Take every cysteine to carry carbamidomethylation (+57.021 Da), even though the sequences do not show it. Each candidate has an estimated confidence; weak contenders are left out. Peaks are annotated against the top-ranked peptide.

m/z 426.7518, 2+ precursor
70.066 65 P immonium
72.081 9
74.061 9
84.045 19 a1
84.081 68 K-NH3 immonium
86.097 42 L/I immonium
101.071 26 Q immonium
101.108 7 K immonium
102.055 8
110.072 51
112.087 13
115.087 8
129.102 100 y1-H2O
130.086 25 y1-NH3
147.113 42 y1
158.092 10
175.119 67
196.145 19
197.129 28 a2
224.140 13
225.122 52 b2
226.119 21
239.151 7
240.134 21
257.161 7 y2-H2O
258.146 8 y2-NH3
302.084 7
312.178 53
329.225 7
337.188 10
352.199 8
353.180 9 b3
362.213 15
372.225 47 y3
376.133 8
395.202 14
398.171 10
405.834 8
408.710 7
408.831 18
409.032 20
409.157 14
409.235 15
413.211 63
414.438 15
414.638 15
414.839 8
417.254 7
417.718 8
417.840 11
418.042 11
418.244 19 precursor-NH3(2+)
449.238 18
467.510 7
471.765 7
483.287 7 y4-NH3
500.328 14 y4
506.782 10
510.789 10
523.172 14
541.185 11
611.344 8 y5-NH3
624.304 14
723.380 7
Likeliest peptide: [-17.0265]-QLQKPQK (95%)
Chemical formula: C38H65N11O11; Monoisotopic mass: 851.4865 Da; Mass error: +3.0 ppm; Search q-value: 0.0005; Protein: Ribosome quality control complex subunit NEMF (NEMF, O60524); Position in protein: 449-455; Observed mass: 851.489 Da

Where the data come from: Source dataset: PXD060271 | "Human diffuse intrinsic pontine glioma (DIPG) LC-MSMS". Organism of origin: Homo sapiens. Enzymatic digestion was performed using trypsin. Instrument: Q Exactive HF, HCD.